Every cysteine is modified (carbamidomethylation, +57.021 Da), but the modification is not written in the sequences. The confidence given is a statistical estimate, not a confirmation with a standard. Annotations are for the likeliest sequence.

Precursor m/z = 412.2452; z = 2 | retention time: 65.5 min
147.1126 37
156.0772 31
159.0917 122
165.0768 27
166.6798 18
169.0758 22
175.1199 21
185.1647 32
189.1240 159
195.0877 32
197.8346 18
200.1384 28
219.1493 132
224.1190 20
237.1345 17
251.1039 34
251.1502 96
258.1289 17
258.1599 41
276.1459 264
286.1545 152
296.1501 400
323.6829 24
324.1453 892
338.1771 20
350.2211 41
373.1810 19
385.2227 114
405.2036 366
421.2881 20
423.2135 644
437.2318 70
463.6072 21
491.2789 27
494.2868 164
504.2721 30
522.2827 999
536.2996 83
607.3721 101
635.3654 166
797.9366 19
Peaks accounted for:
ion	m/z
y2+	189.1240
b2+	324.1453
b3+	423.2135
b4+	522.2827
b5+	635.3654
b3-H2O+	405.2036
b4-H2O+	504.2721
a2+	296.1501
a4+	494.2868
a5+	607.3721
internal WV-CO	258.1599
internal WV	286.1545
internal WVV	385.2227
immonium W	159.0917
Potential peptides:
1. HWVVIVA: 0.80
2. anything else: 0.20
Observed mass: 822.476 Da

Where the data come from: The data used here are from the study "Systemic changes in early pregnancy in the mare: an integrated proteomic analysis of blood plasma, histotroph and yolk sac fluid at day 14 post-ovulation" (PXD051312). The sample originates from Equus caballus. The study examines systemic proteome changes in early equine pregnancy by comparing blood plasma from pregnant and non-pregnant Thoroughbred mares at day 14 after ovulation. Plasma results were aligned with proteomes of uterine fluid (histotroph) and conceptus yolk sac fluid from 14-day pregnant mares. The proteins were cleaved with trypsin. The spectra were recorded with HCD fragmentation.